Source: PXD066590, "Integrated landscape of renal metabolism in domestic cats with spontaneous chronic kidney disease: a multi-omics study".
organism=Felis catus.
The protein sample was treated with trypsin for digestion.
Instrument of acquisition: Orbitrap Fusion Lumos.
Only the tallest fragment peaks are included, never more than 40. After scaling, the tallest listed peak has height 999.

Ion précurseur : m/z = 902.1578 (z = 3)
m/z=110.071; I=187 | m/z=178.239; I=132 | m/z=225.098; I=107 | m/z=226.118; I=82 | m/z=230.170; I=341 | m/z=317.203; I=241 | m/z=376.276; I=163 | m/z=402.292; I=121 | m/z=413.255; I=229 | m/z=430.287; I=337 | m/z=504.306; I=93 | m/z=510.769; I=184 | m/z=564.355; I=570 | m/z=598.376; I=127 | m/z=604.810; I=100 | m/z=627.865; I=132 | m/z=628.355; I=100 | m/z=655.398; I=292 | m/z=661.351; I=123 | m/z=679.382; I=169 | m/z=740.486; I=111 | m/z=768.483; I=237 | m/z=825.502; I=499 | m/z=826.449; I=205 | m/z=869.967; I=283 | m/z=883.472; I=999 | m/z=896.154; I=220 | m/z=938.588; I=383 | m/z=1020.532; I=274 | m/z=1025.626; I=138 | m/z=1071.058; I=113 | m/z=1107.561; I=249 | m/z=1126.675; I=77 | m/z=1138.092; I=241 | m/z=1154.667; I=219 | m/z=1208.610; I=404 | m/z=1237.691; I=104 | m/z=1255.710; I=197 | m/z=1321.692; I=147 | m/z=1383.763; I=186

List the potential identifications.
[TMT6plex]-SLPAGLGLSETQITSHGFDSTK[TMT6plex]
Probability correct: 99%

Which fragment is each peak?
m/z 376.276: y1
m/z 564.355: y3
m/z 679.382: y4
m/z 826.449: y5
m/z 883.472: y6
m/z 1020.532: y7
m/z 510.769: y7 2+
m/z 1107.561: y8
m/z 1208.610: y9
m/z 604.810: y9 2+
m/z 1321.692: y10
m/z 661.351: y10 2+
m/z 1138.092: y20 2+
m/z 317.203: b1
m/z 430.287: b2
m/z 598.376: b4
m/z 655.398: b5
m/z 768.483: b6
m/z 825.502: b7
m/z 938.588: b8
m/z 1025.626: b9
m/z 1154.667: b10
m/z 1255.710: b11
m/z 1383.763: b12
m/z 1071.058: b19 2+
m/z 1237.691: b11-H2O
m/z 402.292: a2
m/z 740.486: a6
m/z 1126.675: a10
m/z 896.154: prec-H2O 3+
m/z 225.098: internal SH
m/z 226.118: internal PAG
m/z 110.071: imm H
m/z 230.170: cleaved tag

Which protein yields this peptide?
AH domain-containing protein (ARFIP1, A0ABI7ZCG1), residues 146 to 167.

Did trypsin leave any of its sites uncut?
No, none.